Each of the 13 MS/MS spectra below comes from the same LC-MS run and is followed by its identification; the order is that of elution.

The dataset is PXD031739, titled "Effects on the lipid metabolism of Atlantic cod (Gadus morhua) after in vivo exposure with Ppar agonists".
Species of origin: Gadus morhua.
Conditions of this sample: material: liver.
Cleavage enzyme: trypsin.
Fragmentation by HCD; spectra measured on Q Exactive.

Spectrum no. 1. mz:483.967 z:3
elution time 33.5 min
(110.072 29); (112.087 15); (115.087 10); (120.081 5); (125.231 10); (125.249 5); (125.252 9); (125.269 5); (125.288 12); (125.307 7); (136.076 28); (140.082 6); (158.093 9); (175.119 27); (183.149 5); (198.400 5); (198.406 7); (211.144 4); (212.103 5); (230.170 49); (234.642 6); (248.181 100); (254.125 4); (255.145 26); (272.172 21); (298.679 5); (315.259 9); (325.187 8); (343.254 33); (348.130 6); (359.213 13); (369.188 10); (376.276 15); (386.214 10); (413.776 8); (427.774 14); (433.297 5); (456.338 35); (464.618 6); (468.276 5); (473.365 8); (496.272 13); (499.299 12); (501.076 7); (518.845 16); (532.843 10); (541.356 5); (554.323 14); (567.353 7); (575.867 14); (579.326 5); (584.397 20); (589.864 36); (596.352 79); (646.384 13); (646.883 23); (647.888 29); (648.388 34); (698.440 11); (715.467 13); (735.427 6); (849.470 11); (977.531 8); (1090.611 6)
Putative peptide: [TMT6plex]-LLQNRPLNPR
Confidence: secure
Competing matches: -
Modified residues: a TMT 6/10/11-plex tag on the N-terminus; From protein: Nudix (nucleoside diphosphate linked moiety X)-type motif 9 (nudt9, A0A8C5F6H9); Order not shown by the fragments: none
Peak labels: imm. R-17 = 112.087, y1-17 = 158.093, y1 = 175.119, internal PL-28 = 183.149, internal PL = 211.144, internal NP = 212.103, intact tag = 230.170, y2-17 = 255.145, y2 = 272.172, y5^2 = 298.679, a1 = 315.259, internal PLN = 325.187, b1 = 343.254, y3-17 = 369.188, y3 = 386.214, b5^2 = 427.774, b2 = 456.338, y4 = 499.299, b7^2 = 532.843, y9^2 = 554.323, y5-17 = 579.326, b3 = 584.397, b8^2 = 589.864, y5 = 596.352, b4 = 698.440, y6-17 = 735.427, y7-17 = 849.470, y8-17 = 977.531, y9-17 = 1090.611

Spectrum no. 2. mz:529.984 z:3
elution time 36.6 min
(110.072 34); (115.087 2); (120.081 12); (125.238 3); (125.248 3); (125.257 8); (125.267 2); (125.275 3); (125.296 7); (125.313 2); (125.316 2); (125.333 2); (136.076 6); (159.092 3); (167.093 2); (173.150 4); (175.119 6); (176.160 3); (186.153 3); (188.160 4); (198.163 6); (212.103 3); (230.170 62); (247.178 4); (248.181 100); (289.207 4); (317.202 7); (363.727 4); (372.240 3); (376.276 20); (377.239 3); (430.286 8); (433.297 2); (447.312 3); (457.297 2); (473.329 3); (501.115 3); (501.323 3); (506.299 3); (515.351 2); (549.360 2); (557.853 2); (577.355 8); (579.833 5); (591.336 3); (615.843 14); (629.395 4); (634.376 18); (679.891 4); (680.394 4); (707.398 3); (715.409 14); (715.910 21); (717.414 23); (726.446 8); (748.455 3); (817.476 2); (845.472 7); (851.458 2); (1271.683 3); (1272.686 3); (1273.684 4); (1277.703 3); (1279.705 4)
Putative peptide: [TMT6plex]-SLFGPNPNRK[TMT6plex]
Confidence: secure
Competing matches: -
Modified residues: a TMT 6/10/11-plex tag on the N-terminus and a TMT 6/10/11-plex tag on K10; From protein: ATPase H+ transporting V1 subunit E1a (atp6v1e1a, A0A8C4Z5B3); Order not shown by the fragments: P5-N6, P7-R9
Peak labels: imm. F = 120.081, intact tag = 230.170, a1 = 289.207, b1 = 317.202, y4-17^2 = 363.727, y4^2 = 372.240, y1 = 376.276, b2 = 430.286, y7^2 = 506.299, y2-17 = 515.351, a3 = 549.360, b3 = 577.355, y8^2 = 579.833, y3-17 = 629.395, b4 = 634.376, y4-17 = 726.446, a6 = 817.476, b6 = 845.472

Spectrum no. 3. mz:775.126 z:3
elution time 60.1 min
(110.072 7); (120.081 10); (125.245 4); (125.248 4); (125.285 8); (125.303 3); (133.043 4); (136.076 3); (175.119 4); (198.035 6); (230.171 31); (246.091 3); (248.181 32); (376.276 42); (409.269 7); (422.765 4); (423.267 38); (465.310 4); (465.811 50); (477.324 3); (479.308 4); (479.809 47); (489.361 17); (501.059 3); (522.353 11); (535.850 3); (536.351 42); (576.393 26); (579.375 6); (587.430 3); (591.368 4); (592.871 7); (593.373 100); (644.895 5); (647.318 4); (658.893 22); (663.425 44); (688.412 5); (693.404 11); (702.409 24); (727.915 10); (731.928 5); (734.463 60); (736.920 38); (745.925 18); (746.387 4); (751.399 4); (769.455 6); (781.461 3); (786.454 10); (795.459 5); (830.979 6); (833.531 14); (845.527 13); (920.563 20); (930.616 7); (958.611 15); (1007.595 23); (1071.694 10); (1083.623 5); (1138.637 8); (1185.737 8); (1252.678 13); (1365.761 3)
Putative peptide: [TMT6plex]-K[TMT6plex]SGNIINMSSVASSIK[TMT6plex]
Confidence: secure
Competing matches: -
Modified residues: a TMT 6/10/11-plex tag on the N-terminus, a TMT 6/10/11-plex tag on K1 and a TMT 6/10/11-plex tag on K16; From protein: Dehydrogenase/reductase SDR family member 6 (BDH2, A0A8C5AVF9); Order not shown by the fragments: S2-N4
Peak labels: intact tag = 230.171, internal NM = 246.091, y1 = 376.276, b4^2 = 423.267, b5^2 = 479.809, y2 = 489.361, b6^2 = 536.351, y3 = 576.393, b1 = 587.430, b7^2 = 593.373, b8^2 = 658.893, y4 = 663.425, b9-18^2 = 693.404, b9^2 = 702.409, y5 = 734.463, b10-18^2 = 736.920, b10^2 = 745.925, precursor-17^3 = 769.455, b11-18^2 = 786.454, b11^2 = 795.459, b12^2 = 830.979, y6 = 833.531, b4 = 845.527, y7 = 920.563, a5 = 930.616, b5 = 958.611, y8 = 1007.595, b6 = 1071.694, y9 = 1138.637, b7 = 1185.737, y10 = 1252.678, y11 = 1365.761

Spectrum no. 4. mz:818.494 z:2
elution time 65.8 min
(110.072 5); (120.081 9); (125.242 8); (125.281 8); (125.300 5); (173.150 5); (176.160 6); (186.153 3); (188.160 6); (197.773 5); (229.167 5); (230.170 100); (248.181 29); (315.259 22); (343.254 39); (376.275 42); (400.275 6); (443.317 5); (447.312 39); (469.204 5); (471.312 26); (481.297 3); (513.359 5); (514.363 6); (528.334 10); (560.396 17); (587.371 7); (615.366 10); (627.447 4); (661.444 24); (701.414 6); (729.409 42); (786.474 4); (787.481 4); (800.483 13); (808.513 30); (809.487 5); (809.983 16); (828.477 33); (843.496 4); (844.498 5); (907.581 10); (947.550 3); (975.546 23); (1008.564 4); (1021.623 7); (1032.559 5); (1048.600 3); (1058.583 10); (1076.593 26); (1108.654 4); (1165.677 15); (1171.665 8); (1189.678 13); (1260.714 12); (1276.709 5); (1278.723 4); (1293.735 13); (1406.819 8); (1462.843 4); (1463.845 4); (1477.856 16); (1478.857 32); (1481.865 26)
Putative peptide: [TMT6plex]-LQGSNVFTIAK[TMT6plex]
Confidence: secure
Competing matches: -
Modified residues: a TMT 6/10/11-plex tag on the N-terminus and a TMT 6/10/11-plex tag on K11; Order not shown by the fragments: none
Peak labels: imm. F = 120.081, intact tag = 230.170, a1 = 315.259, b1 = 343.254, y1 = 376.275, a2 = 443.317, y2 = 447.312, b2 = 471.312, b3 = 528.334, y3 = 560.396, a4 = 587.371, b4 = 615.366, y4 = 661.444, a5 = 701.414, b5 = 729.409, a6 = 800.483, y5 = 808.513, precursor-18^2 = 809.487, precursor-17^2 = 809.983, b6 = 828.477, y6 = 907.581, a7 = 947.550, b7 = 975.546, y7 = 1021.623, a8 = 1048.600, b8-18 = 1058.583, b8 = 1076.593, y8 = 1108.654, y9 = 1165.677, b9-18 = 1171.665, b9 = 1189.678, b10 = 1260.714, y10-17 = 1276.709, y10 = 1293.735

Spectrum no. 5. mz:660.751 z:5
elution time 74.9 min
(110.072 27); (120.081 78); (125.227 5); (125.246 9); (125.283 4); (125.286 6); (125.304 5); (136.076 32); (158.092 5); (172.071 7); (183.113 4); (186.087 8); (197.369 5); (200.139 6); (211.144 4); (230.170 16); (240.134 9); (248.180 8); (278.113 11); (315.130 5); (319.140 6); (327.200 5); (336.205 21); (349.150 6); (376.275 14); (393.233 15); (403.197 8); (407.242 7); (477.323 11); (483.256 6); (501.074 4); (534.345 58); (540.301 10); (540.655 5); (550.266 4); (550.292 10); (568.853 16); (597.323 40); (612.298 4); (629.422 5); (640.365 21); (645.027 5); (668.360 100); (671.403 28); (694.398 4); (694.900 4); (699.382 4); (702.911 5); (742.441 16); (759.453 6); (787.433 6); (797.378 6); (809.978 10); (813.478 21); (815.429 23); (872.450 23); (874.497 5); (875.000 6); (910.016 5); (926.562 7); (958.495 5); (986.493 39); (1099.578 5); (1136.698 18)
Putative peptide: [TMT6plex]-YFGGFGNLYNAETILC[Carbamidomethyl]NPLIAAHGTK[TMT6plex]
Confidence: probable
Competing matches: -
Modified residues: a TMT 6/10/11-plex tag on the N-terminus, carbamidomethylation on C16 and a TMT 6/10/11-plex tag on K26; Order not shown by the fragments: G4-N17, P18-L19
Peak labels: imm. H = 110.072, imm. F = 120.081, imm. Y = 136.076, internal NA-28 = 158.092, internal GN = 172.071, internal NA = 186.087, internal PL = 211.144, intact tag = 230.170, internal YN = 278.113, internal NAE = 315.130, internal FGN = 319.140, y4-18^2 = 327.200, y4^2 = 336.205, internal YNA = 349.150, y1 = 376.275, b1 = 393.233, y6^2 = 407.242, y2 = 477.323, y3 = 534.345, b2 = 540.301, y9^2 = 568.853, b3 = 597.323, y4 = 671.403, y5 = 742.441, y6 = 813.478, y7 = 926.562, y18-17^2 = 1099.578, y9 = 1136.698

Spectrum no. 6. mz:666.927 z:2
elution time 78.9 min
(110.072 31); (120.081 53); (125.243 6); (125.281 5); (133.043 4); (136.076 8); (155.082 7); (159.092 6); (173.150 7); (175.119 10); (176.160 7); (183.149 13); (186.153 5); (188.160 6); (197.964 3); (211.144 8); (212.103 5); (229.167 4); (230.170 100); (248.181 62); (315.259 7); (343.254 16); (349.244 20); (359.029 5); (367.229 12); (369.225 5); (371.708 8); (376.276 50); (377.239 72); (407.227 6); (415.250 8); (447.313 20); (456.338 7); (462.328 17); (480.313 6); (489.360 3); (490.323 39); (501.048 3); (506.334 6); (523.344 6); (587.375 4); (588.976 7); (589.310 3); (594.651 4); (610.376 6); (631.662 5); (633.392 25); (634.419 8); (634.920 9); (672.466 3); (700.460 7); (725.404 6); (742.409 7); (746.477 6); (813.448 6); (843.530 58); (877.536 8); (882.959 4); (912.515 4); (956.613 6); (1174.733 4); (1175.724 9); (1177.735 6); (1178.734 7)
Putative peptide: [TMT6plex]-FIPIWAK[TMT6plex]
Confidence: secure
Competing matches: -
Modified residues: a TMT 6/10/11-plex tag on the N-terminus and a TMT 6/10/11-plex tag on K7; Order not shown by the fragments: none
Peak labels: imm. F = 120.081, imm. W = 159.092, internal IP-28 = 183.149, internal IP = 211.144, intact tag = 230.170, a1 = 349.244, y1 = 376.276, b1 = 377.239, y2 = 447.313, a2 = 462.328, b2 = 490.323, b3 = 587.375, y3 = 633.392, a4 = 672.466, b4 = 700.460, y4 = 746.477, y5 = 843.530, y6 = 956.613

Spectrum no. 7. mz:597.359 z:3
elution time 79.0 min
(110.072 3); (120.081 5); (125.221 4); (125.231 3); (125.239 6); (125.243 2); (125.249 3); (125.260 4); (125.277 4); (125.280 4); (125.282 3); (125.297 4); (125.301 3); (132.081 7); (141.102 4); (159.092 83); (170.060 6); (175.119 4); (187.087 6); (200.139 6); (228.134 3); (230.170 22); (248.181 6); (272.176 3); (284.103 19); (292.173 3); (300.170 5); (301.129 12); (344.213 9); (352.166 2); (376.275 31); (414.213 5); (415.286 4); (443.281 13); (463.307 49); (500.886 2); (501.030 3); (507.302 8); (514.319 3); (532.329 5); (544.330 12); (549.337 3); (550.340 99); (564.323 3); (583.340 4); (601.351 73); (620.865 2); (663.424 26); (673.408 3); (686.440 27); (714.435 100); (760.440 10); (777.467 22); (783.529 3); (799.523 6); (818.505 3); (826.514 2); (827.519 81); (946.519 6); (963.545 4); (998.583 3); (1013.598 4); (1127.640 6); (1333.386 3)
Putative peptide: [TMT6plex]-NVTGILWNLSSK[TMT6plex]
Confidence: secure
Competing matches: -
Modified residues: a TMT 6/10/11-plex tag on the N-terminus and a TMT 6/10/11-plex tag on K12; Order not shown by the fragments: none
Peak labels: imm. W = 159.092, internal NL-28 = 200.139, internal NL = 228.134, intact tag = 230.170, internal LW-28 = 272.176, internal LW = 300.170, internal WN = 301.129, b1 = 344.213, y1 = 376.275, internal LWN = 414.213, a2 = 415.286, b2 = 443.281, y2 = 463.307, y3-18 = 532.329, b3 = 544.330, y3 = 550.340, b4-18 = 583.340, b4 = 601.351, y4 = 663.424, a5 = 686.440, b5 = 714.435, y5-17 = 760.440, y5 = 777.467, a6 = 799.523, b6 = 827.519, y6-17 = 946.519, y6 = 963.545, b7 = 1013.598, b8 = 1127.640

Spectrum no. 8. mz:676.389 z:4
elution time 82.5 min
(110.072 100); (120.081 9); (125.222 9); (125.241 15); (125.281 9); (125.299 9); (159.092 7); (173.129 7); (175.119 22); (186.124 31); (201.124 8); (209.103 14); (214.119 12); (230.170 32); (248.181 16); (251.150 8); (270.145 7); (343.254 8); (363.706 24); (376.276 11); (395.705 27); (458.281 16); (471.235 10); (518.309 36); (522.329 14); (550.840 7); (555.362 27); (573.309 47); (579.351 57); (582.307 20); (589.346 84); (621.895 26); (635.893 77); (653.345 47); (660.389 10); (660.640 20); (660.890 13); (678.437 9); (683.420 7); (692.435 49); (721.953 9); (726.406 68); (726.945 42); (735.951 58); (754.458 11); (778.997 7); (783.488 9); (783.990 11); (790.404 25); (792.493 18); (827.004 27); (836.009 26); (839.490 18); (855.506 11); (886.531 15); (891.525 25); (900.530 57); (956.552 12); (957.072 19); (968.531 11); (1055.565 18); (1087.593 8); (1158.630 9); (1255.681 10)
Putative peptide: [TMT6plex]-IDDLK[TMT6plex]GGLLSLSELHAFM[Oxidation]LR
Confidence: secure
Competing matches: -
Modified residues: a TMT 6/10/11-plex tag on the N-terminus, a TMT 6/10/11-plex tag on K5 and oxidation on M18; Order not shown by the fragments: L4-K5, F17-L19
Peak labels: imm. H = 110.072, imm. F = 120.081, internal LS-28 = 173.129, y1 = 175.119, internal LS = 201.124, internal HA = 209.103, intact tag = 230.170, internal LH = 251.150, b1 = 343.254, y6-64^2 = 363.706, y6^2 = 395.705, b2 = 458.281, y4-64 = 518.309, b5^2 = 522.329, b6^2 = 550.840, b3 = 573.309, b7^2 = 579.351, y4 = 582.307, y5-64 = 589.346, b8^2 = 635.893, y5 = 653.345, precursor-64^4 = 660.389, precursor-64^4 M+1 = 660.640, precursor-64^4 M+2 = 660.890, b9^2 = 692.435, y6-64 = 726.406, b10-18^2 = 726.945, b10^2 = 735.951, b11-18^2 = 783.488, b11-18^2 M+1 = 783.990, y6 = 790.404, b11^2 = 792.493, b12-18^2 = 827.004, b12^2 = 836.009, y7-64 = 839.490, b13-18^2 = 891.525, b13^2 = 900.530, b14^2 = 957.072, y8-64 = 968.531, y9-64 = 1055.565, y11-64 = 1255.681

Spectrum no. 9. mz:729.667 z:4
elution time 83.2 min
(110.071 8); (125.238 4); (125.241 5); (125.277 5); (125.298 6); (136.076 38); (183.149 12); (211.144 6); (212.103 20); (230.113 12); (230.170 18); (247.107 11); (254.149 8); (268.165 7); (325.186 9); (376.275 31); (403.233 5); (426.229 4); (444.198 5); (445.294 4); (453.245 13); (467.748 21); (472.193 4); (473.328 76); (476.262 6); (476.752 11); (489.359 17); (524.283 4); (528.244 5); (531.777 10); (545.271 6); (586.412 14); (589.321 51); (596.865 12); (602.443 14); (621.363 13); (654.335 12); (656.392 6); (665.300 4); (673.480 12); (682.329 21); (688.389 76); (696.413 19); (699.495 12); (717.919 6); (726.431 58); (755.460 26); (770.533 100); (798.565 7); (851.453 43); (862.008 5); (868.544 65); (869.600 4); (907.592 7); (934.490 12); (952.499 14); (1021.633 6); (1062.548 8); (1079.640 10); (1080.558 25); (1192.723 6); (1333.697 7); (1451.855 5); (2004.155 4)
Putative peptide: [TMT6plex]-MLDVYTQIASIPIGYNHPALLK[TMT6plex]
Confidence: secure
Competing matches: -
Modified residues: a TMT 6/10/11-plex tag on the N-terminus and a TMT 6/10/11-plex tag on K22; Order not shown by the fragments: M1-D3, A9-I11, P12-I13, G14-Y15
Peak labels: imm. H = 110.071, imm. Y = 136.076, internal IP-28 = 183.149, internal IP = 211.144, internal TQ-18 = 212.103, internal TQ = 230.113, intact tag = 230.170, internal PIG = 268.165, y1 = 376.275, internal GYNH = 472.193, y2 = 489.359, internal PIGYN = 545.271, b3 = 589.321, y3 = 602.443, y9^2 = 621.363, y4 = 673.480, internal PIGYNH = 682.329, b4 = 688.389, y11-17^2 = 717.919, y11^2 = 726.431, y5 = 770.533, b5 = 851.453, y14^2 = 862.008, y6 = 907.592, b6-18 = 934.490, b6 = 952.499, y7 = 1021.633, b7-18 = 1062.548, b7 = 1080.558, b10-18 = 1333.697, y11 = 1451.855

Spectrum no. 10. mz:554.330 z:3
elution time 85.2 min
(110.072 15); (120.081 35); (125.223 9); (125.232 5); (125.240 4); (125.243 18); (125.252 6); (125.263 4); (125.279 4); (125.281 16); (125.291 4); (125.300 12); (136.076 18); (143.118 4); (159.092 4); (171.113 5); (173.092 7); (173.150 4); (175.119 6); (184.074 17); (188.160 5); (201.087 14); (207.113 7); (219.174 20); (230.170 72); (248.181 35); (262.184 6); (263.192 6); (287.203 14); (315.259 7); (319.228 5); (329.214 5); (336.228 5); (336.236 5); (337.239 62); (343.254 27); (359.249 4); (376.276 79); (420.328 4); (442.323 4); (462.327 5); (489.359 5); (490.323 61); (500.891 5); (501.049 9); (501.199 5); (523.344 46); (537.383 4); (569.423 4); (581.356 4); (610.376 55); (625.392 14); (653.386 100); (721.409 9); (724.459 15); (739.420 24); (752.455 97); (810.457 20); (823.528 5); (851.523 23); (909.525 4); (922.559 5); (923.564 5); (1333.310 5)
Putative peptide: [TMT6plex]-LFYVVAESFK[TMT6plex]
Confidence: secure
Competing matches: -
Modified residues: a TMT 6/10/11-plex tag on the N-terminus and a TMT 6/10/11-plex tag on K10; From protein: Translation initiation factor eIF2B subunit alpha (EIF2B1, A0A8C5ALI3); Order not shown by the fragments: none
Peak labels: imm. F = 120.081, imm. Y = 136.076, internal VA-28 = 143.118, internal VA = 171.113, internal AE-28 = 173.092, internal AE = 201.087, intact tag = 230.170, a1 = 315.259, b1 = 343.254, y1-17 = 359.249, y1 = 376.276, a2 = 462.327, b2 = 490.323, y2 = 523.344, y3 = 610.376, a3 = 625.392, b3 = 653.386, y4-18 = 721.409, a4 = 724.459, y4 = 739.420, b4 = 752.455, y5 = 810.457, a5 = 823.528, b5 = 851.523, y6 = 909.525, b6 = 922.559, b6 M+1 = 923.564

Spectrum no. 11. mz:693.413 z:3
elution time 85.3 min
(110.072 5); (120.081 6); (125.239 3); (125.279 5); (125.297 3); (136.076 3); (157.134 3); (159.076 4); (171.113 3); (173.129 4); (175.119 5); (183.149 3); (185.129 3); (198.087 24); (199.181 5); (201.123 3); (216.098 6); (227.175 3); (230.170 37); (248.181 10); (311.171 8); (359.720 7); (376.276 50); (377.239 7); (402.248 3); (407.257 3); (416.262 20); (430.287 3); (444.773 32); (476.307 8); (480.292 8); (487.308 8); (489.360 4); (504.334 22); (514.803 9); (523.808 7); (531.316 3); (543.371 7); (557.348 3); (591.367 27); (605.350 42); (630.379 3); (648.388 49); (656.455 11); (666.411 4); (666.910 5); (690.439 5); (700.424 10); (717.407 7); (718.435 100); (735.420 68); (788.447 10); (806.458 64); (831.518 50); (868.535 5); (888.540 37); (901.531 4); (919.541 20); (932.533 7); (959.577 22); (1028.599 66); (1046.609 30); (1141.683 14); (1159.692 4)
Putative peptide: [TMT6plex]-FVELLGASLIASGSQK[TMT6plex]
Confidence: secure
Competing matches: -
Modified residues: a TMT 6/10/11-plex tag on the N-terminus and a TMT 6/10/11-plex tag on K16; From protein: Kynureninase (kynu, A0A8C5BKU8); Order not shown by the fragments: none
Peak labels: imm. F = 120.081, internal IA-28 = 157.134, internal AS = 159.076, internal LG = 171.113, internal SL-28 = 173.129, internal IA = 185.129, internal SQ-18 = 198.087, internal LL-28 = 199.181, internal SL = 201.123, internal SQ = 216.098, internal LL = 227.175, intact tag = 230.170, y1 = 376.276, b1 = 377.239, b2 = 476.307, y2-17 = 487.308, y2 = 504.334, y3 = 591.367, b3 = 605.350, y4-18 = 630.379, y4 = 648.388, a4 = 690.439, b4-18 = 700.424, y5-18 = 717.407, b4 = 718.435, y5 = 735.420, y6-18 = 788.447, y6 = 806.458, b5 = 831.518, b6 = 888.540, y7-18 = 901.531, y7 = 919.541, b7 = 959.577, b8-18 = 1028.599, b8 = 1046.609, b9-18 = 1141.683, b9 = 1159.692

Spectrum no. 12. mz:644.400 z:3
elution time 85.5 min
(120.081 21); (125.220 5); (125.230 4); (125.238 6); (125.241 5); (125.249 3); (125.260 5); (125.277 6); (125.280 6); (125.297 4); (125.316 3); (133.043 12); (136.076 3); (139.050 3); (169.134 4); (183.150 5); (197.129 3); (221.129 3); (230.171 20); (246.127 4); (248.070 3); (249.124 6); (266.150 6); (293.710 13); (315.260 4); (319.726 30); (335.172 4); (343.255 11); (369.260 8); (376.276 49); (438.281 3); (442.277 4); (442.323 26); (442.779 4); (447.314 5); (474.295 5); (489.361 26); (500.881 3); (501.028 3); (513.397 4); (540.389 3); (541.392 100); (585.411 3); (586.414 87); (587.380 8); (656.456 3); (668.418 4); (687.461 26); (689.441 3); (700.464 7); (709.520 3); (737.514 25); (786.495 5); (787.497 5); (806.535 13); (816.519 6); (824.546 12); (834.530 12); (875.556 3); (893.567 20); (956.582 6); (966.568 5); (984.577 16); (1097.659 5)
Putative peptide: [TMT6plex]-LVVPVSC[Carbamidomethyl]LFTPLK[TMT6plex]
Confidence: secure
Competing matches: -
Modified residues: a TMT 6/10/11-plex tag on the N-terminus, carbamidomethylation on C7 and a TMT 6/10/11-plex tag on K13; From protein: Protein transport protein SEC23 (sec23b, A0A8C5BPS2); Order not shown by the fragments: P4-V5
Peak labels: imm. F = 120.081, imm. C(cam) = 133.043, internal VP-28 = 169.134, internal VP = 197.129, internal FT-28 = 221.129, intact tag = 230.171, internal SC[Carbamidomethyl] = 248.070, internal FT = 249.124, y3^2 = 293.710, a1 = 315.260, b1 = 343.255, y1 = 376.276, b2 = 442.323, y2 = 489.361, a3 = 513.397, b3 = 541.392, y3 = 586.414, y4 = 687.461, a5 = 709.520, b5 = 737.514, b6-18 = 806.535, y5-18 = 816.519, b6 = 824.546, y5 = 834.530, a7 = 956.582, b7-18 = 966.568, b7 = 984.577, b8 = 1097.659

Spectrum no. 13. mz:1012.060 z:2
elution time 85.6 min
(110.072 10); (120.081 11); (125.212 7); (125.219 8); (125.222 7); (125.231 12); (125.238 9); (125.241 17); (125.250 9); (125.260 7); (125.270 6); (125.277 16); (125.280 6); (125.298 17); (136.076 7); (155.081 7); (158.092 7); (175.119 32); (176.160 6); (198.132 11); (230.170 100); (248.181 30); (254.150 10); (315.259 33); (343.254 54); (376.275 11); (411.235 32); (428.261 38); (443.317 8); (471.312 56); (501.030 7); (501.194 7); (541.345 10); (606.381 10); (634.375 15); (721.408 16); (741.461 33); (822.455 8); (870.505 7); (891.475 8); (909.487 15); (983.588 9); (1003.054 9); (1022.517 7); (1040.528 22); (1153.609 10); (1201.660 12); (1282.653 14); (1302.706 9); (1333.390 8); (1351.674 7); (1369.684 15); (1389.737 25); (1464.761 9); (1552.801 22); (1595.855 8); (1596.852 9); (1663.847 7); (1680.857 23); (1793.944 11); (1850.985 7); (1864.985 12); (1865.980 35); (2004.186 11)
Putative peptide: [TMT6plex]-LQYSTSMLESLLPGVR
Confidence: secure
Competing matches: -
Modified residues: a TMT 6/10/11-plex tag on the N-terminus; From protein: Aminopeptidase (npepps, A0A8C5D1X0); Order not shown by the fragments: P13-V15
Peak labels: imm. Y = 136.076, internal PG = 155.081, y1-17 = 158.092, y1 = 175.119, intact tag = 230.170, internal PGV = 254.150, a1 = 315.259, b1 = 343.254, y4-17 = 411.235, y4 = 428.261, a2 = 443.317, b2 = 471.312, y5 = 541.345, a3 = 606.381, b3 = 634.375, b4 = 721.408, y7 = 741.461, b5 = 822.455, y8 = 870.505, b6-18 = 891.475, b6 = 909.487, y9 = 983.588, precursor-18^2 = 1003.054, b7-18 = 1022.517, b7 = 1040.528, b8 = 1153.609, y11 = 1201.660, b9 = 1282.653, y12 = 1302.706, b10-18 = 1351.674, b10 = 1369.684, y13 = 1389.737, b11-18 = 1464.761, y14 = 1552.801, b12 = 1595.855, b12 M+1 = 1596.852, y15-17 = 1663.847, y15 = 1680.857